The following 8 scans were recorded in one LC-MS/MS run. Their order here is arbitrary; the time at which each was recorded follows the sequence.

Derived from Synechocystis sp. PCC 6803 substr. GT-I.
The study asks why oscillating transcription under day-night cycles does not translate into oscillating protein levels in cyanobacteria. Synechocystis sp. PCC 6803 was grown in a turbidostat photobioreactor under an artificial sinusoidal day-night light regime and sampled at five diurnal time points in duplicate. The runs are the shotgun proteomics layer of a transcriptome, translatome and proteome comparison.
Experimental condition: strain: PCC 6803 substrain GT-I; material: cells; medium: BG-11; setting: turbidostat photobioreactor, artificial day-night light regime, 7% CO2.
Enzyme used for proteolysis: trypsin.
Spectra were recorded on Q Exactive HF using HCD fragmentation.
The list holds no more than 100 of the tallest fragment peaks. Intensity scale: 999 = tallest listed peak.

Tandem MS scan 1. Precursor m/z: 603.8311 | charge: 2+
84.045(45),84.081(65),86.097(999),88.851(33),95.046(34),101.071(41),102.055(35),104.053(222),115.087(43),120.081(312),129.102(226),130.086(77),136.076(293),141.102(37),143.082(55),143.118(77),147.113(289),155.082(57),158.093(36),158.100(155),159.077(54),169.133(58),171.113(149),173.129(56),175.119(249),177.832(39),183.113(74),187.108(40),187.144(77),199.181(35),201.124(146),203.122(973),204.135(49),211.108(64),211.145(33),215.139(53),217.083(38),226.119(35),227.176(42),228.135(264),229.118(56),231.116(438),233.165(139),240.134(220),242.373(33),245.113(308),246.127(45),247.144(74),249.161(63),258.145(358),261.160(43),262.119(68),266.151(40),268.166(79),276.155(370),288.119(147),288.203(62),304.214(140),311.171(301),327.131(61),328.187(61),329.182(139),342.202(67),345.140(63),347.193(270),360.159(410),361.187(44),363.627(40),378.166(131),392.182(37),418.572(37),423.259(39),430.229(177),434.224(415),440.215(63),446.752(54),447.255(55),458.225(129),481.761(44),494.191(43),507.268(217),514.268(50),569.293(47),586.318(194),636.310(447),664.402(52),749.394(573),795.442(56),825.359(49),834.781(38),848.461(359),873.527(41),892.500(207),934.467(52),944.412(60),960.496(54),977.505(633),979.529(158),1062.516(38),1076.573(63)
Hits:
  LNSPMLGAYLK - 0.99
Ions assigned:
84.081 → immonium K-NH3
86.097 → immonium L/I
104.053 → immonium M
129.102 → y1-H2O
130.086 → y1-NH3
136.076 → immonium Y
147.113 → y1
211.108 → b2-NH3
228.135 → b2
423.259 → y3
446.752 → y8(2+)
447.255 → y8(2+) 13C
481.761 → y9-NH3(2+)
664.402 → y6
795.442 → y7
892.500 → y8
979.529 → y9
Apparently also in the isolation window: MVEVIEAFNR, 2+, precursor 604.31. Ions: y1 175.119, b2 231.116, b3 360.159, y4 507.268, y5 636.310, y6 749.394, y7 848.461, y8 977.505, y9 1076.573
tR = 46.4 min

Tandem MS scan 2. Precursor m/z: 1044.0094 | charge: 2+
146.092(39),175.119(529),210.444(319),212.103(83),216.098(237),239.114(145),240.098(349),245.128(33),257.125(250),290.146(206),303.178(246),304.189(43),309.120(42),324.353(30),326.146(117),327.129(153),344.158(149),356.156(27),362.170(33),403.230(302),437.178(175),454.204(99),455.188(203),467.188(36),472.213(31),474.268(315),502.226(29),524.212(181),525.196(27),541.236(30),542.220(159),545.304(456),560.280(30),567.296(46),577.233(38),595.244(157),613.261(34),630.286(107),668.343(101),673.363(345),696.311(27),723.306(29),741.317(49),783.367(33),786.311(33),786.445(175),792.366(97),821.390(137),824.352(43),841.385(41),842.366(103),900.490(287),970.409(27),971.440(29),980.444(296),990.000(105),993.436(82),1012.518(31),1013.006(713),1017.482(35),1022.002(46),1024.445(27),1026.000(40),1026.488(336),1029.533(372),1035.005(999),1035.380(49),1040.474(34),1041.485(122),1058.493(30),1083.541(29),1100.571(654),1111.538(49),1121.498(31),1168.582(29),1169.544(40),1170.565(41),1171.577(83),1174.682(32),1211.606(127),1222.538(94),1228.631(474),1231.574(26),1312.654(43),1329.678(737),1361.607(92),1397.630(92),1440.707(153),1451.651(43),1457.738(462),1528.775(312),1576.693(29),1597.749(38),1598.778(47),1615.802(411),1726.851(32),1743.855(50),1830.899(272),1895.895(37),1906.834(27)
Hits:
  QQSQSAQTQAENLQAALDR - 0.99
Ions assigned:
175.119 → y1
216.098 → internal QS
239.114 → b2-H2O
240.098 → b2-NH3
257.125 → b2
290.146 → y2
326.146 → b3-H2O
327.129 → b3-NH3
344.158 → b3
403.230 → y3
454.204 → b4-H2O
455.188 → b4-NH3
472.213 → b4
474.268 → y4
541.236 → b5-H2O
542.220 → b5-NH3
545.304 → y5
613.261 → b6-NH3
630.286 → b6
673.363 → y6
741.317 → b7-NH3
786.445 → y7
841.385 → b8-H2O
842.366 → b8-NH3
900.490 → y8
1029.533 → y9
1035.005 → p-H2O(2+)
1040.474 → b10-H2O
1058.493 → b10
1083.541 → y10-NH3
1100.571 → y10
1211.606 → y11-NH3
1228.631 → y11
1312.654 → y12-NH3
1329.678 → y12
1397.630 → b13-NH3
1440.707 → y13-NH3
1457.738 → y13
1528.775 → y14
1598.778 → y15-NH3
1615.802 → y15
1726.851 → y16-NH3
1743.855 → y16
1830.899 → y17
tR = 37.6 min

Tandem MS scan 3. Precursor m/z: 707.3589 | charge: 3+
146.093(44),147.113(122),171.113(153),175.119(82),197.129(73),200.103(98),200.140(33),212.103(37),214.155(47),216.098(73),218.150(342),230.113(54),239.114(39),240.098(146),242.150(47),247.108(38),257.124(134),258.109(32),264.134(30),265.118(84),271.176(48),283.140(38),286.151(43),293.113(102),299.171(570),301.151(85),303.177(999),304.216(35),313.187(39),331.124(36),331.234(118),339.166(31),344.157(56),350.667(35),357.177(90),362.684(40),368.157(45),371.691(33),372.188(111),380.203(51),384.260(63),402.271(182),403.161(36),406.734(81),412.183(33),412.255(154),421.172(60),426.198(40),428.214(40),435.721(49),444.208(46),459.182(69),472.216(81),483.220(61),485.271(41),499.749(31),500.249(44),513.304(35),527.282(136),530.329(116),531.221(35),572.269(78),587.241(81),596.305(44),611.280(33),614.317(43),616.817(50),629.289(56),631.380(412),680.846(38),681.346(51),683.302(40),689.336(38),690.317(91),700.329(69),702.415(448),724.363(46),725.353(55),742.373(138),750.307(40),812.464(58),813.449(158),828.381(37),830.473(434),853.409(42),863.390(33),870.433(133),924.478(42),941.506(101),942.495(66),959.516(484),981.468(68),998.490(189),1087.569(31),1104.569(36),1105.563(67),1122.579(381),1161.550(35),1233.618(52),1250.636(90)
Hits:
  VAQIDSQQQYEQATQAIAK - 0.99
Ions assigned:
147.113 → y1
171.113 → b2
200.103 → internal AQ
200.140 → y2-H2O
212.103 → internal TQ-H2O
214.155 → internal QI-CO
216.098 → internal SQ
218.150 → y2
230.113 → internal TQ
240.098 → internal EQ-H2O
242.150 → internal QI
257.124 → internal QQ
258.109 → internal EQ
265.118 → internal YE-CO
271.176 → a3
283.140 → internal QAT-H2O
293.113 → internal YE
299.171 → b3
301.151 → internal QAT
313.187 → internal AQI
331.124 → internal DSQ
331.234 → y3
344.157 → internal SQQ
357.177 → internal QID
372.188 → internal ATQA
384.260 → y4-H2O
402.271 → y4
403.161 → internal QYE-H2O
406.734 → y8-H2O(2+)
412.255 → b4
421.172 → internal QYE
428.214 → internal AQID
444.208 → internal QIDS
459.182 → internal DSQQ
472.216 → internal SQQQ
513.304 → y5-NH3
527.282 → b5
530.329 → y5
596.305 → b6-H2O
614.317 → b6
616.817 → y11-H2O(2+)
631.380 → y6
680.846 → y12-H2O(2+)
681.346 → y12-H2O(2+) 13C
702.415 → y7
724.363 → b7-H2O
725.353 → b7-NH3
742.373 → b7
812.464 → y8-H2O
813.449 → y8-NH3
830.473 → y8
853.409 → b8-NH3
870.433 → b8
941.506 → y9-H2O
942.495 → y9-NH3
959.516 → y9
981.468 → b9-NH3
998.490 → b9
1104.569 → y10-H2O
1105.563 → y10-NH3
1122.579 → y10
1161.550 → b10
1233.618 → y11-NH3
1250.636 → y11
tR = 36.9 min

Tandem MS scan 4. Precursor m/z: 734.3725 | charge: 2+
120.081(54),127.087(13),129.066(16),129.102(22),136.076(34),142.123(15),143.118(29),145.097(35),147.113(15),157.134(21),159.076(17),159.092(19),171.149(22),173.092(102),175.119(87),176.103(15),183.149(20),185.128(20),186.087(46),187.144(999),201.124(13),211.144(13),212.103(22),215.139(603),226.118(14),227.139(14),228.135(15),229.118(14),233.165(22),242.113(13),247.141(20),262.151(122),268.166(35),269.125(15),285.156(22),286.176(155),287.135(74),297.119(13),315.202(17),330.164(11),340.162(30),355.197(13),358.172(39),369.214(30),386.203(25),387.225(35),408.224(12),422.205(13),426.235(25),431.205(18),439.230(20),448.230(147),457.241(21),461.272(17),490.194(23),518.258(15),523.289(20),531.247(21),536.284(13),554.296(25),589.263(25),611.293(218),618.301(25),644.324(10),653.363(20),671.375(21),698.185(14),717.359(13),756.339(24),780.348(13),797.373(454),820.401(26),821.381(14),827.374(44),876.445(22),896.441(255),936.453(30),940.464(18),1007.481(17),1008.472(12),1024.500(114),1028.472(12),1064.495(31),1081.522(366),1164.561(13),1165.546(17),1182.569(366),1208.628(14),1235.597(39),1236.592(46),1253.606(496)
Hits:
  TLATGQVWYWSR - 0.99
Ions assigned:
136.076 → immonium Y
145.097 → internal AT-CO
157.134 → internal LA-CO
159.076 → internal TG
159.092 → immonium W
173.092 → internal AT
175.119 → y1
185.128 → internal LA
186.087 → internal GQ
187.144 → a2
215.139 → b2
228.135 → internal QV
262.151 → y2
268.166 → b3-H2O
269.125 → internal TGQ-H2O
285.156 → internal GQV
286.176 → b3
287.135 → internal TGQ
358.172 → internal ATGQ
369.214 → b4-H2O
386.203 → internal TGQV
387.225 → b4
426.235 → b5-H2O
431.205 → y3-NH3
448.230 → y3
554.296 → b6-H2O
611.293 → y4
618.301 → y10-H2O(2+)
653.363 → b7-H2O
671.375 → b7
780.348 → y5-NH3
797.373 → y5
896.441 → y6
1007.481 → y7-NH3
1024.500 → y7
1064.495 → y8-NH3
1081.522 → y8
1164.561 → y9-H2O
1165.546 → y9-NH3
1182.569 → y9
1235.597 → y10-H2O
1236.592 → y10-H2O 13C
1253.606 → y10
tR = 49.7 min

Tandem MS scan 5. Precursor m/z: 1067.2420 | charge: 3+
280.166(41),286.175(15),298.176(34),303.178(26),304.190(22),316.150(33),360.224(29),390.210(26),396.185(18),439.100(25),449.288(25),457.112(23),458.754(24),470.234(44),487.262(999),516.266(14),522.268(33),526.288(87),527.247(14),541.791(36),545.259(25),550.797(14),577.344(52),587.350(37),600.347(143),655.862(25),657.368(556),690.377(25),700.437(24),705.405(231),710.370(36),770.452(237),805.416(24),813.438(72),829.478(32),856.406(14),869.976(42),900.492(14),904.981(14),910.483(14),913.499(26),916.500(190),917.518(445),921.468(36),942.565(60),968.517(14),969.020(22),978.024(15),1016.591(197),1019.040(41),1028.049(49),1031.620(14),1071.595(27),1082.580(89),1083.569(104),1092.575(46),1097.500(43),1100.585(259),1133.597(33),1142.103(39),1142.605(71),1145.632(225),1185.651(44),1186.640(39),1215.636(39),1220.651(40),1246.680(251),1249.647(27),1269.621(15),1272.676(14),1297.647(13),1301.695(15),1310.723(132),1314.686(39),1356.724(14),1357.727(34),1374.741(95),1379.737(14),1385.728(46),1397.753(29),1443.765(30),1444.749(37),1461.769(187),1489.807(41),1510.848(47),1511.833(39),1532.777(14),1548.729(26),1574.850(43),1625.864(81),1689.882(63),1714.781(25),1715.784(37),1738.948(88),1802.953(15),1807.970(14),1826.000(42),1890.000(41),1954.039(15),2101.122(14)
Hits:
  VVLHQQPNPSPISLDLSQTEVFLGLPSQR - 0.99
Ions assigned:
280.166 → internal SPI-H2O
298.176 → internal SPI
303.178 → y2
316.150 → internal SLD
390.210 → y3
396.185 → internal PNPS
449.288 → b4
458.754 → b8(2+)
470.234 → y4-NH3
487.262 → y4
526.288 → internal PISLD
541.791 → b10-H2O(2+)
550.797 → b10(2+)
577.344 → b5
600.347 → y5
655.862 → b12(2+)
657.368 → y6
690.377 → b13-H2O(2+)
705.405 → b6
770.452 → y7
813.438 → b15(2+)
869.976 → b16(2+)
900.492 → y8-NH3
904.981 → b17-NH3(2+)
913.499 → b17(2+)
916.500 → b8
917.518 → y8
968.517 → b18-H2O(2+)
969.020 → b18-H2O(2+) 13C
1016.591 → y9
1019.040 → b19-H2O(2+)
1028.049 → b19(2+)
1082.580 → b10-H2O
1083.569 → b10-NH3
1092.575 → b20(2+)
1100.585 → b10
1133.597 → b21-NH3(2+)
1142.103 → b21(2+)
1142.605 → y21(2+)
1145.632 → y10
1215.636 → b22(2+)
1246.680 → y11
1310.723 → b12
1356.724 → y12-H2O
1374.741 → y12
1379.737 → b13-H2O
1397.753 → b13
1443.765 → y13-H2O
1444.749 → y26(2+)
1461.769 → y13
1510.848 → b14
1574.850 → y14
1625.864 → b15
1689.882 → y15
1738.948 → b16
1802.953 → y16
1807.970 → b17-H2O
1890.000 → y17
1954.039 → b18
tR = 60.4 min

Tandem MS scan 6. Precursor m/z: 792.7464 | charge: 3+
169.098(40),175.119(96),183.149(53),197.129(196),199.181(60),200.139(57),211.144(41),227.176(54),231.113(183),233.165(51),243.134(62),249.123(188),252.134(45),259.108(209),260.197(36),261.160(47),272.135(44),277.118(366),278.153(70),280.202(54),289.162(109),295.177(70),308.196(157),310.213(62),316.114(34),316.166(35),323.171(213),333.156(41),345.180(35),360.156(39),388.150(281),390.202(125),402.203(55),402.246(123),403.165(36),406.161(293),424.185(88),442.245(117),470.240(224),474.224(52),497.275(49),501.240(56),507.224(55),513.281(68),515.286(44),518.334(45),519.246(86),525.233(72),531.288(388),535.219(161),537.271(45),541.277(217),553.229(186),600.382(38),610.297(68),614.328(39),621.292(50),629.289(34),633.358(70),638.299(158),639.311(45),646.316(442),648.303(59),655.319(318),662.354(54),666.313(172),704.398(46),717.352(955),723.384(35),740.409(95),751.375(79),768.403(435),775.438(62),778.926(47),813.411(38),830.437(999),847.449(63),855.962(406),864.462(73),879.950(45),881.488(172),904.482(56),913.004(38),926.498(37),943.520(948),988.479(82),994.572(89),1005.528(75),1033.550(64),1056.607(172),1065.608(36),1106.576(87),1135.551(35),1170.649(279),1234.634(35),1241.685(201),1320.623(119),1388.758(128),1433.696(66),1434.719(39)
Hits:
  EFEFLPGPAFANILLADEINR - 0.99
Ions assigned:
169.098 → internal PA
175.119 → y1
183.149 → internal LP-CO
199.181 → internal IL-CO
211.144 → internal LP
227.176 → internal IL
233.165 → internal FL-CO
243.134 → internal EI
249.123 → a2
252.134 → internal PGP
259.108 → b2-H2O
261.160 → internal FL
272.135 → y2-NH3
277.118 → b2
289.162 → y2
316.114 → internal ADE
316.166 → internal PAF
323.171 → internal PGPA
333.156 → internal FAN
388.150 → b3-H2O
390.202 → internal EFL
402.246 → y3
406.161 → b3
424.185 → internal FEF
470.240 → internal PGPAF
513.281 → y4-H2O
525.233 → a4
531.288 → y4
535.219 → b4-H2O
537.271 → internal FEFL
541.277 → internal PGPAFA
553.229 → b4
614.328 → internal PAFANI
629.289 → y5-NH3
646.316 → y5
648.303 → b5-H2O
666.313 → b5
717.352 → y6
778.926 → y14(2+)
813.411 → y7-NH3
830.437 → y7
847.449 → y16-NH3(2+)
855.962 → y16(2+)
926.498 → y8-NH3
943.520 → y8
988.479 → b9
1056.607 → y9
1135.551 → b10
1170.649 → y10
1241.685 → y11
1320.623 → b12
1388.758 → y12
tR = 77.9 min

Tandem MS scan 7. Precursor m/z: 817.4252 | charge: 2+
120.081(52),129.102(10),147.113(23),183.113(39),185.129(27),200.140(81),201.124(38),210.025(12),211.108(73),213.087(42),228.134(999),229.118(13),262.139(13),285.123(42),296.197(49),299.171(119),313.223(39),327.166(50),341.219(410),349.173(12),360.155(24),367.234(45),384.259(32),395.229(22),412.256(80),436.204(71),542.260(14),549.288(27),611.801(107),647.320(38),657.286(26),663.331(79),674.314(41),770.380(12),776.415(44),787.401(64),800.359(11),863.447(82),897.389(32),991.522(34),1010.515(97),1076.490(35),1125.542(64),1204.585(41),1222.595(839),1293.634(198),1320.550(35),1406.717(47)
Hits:
  LNIAPDFSLNISSDK - 0.99
Ions assigned:
120.081 → immonium F
129.102 → y1-H2O
147.113 → y1
183.113 → internal SL-H2O
185.129 → internal IA
200.140 → a2
201.124 → internal SL
211.108 → b2-NH3
213.087 → internal PD
228.134 → b2
262.139 → y2
299.171 → internal NIA
313.223 → a3
341.219 → b3
349.173 → y3
360.155 → internal PDF
384.259 → a4
395.229 → b4-NH3
412.256 → b4
436.204 → y4
549.288 → y5
611.801 → y11(2+)
647.320 → y12(2+)
663.331 → y6
674.314 → internal PDFSLN
776.415 → y7
863.447 → y8
1010.515 → y9
1125.542 → y10
1204.585 → y11-H2O
1222.595 → y11
1293.634 → y12
1406.717 → y13
tR = 55.0 min

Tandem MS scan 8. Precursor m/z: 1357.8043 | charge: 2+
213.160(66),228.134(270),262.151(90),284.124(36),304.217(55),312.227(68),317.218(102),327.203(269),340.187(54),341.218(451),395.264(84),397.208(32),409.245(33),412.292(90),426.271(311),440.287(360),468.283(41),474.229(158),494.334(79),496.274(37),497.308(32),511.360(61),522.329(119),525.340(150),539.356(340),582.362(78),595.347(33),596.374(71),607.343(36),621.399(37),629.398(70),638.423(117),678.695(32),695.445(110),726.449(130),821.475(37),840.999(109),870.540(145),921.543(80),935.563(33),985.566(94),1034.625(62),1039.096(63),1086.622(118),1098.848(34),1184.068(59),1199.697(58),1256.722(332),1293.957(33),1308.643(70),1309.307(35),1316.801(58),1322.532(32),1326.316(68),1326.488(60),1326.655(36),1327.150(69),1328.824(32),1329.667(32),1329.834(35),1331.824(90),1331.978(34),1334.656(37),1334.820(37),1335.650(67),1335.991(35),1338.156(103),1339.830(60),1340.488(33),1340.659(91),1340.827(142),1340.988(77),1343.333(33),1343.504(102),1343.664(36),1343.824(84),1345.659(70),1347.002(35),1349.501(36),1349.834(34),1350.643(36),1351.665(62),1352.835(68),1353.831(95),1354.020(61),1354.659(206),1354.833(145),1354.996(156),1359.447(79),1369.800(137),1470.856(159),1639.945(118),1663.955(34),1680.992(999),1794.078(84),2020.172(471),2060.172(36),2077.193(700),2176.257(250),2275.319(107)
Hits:
  INLVVVGPELPLTLGLTDQLQALGIK - 0.99
Ions assigned:
213.160 → internal LV
228.134 → b2
284.124 → internal GPE
312.227 → internal LVV
317.218 → y3
327.203 → internal NLV
340.187 → internal PEL
341.218 → b3
397.208 → internal GPEL
412.292 → y4-H2O
426.271 → internal NLVV
440.287 → b4
511.360 → a5
522.329 → b5-NH3
539.356 → b5
621.399 → b6-NH3
629.398 → y6
638.423 → b6
695.445 → b7
840.999 → y16(2+)
870.540 → y8
921.543 → b9
985.566 → y9
1034.625 → b10
1039.096 → y20(2+)
1086.622 → y10
1199.697 → y11
1256.722 → y12
1369.800 → y13
1470.856 → y14
1663.955 → y16-NH3
1680.992 → y16
1794.078 → y17
2020.172 → y19
2060.172 → y20-NH3
2077.193 → y20
2176.257 → y21
2275.319 → y22
tR = 80.9 min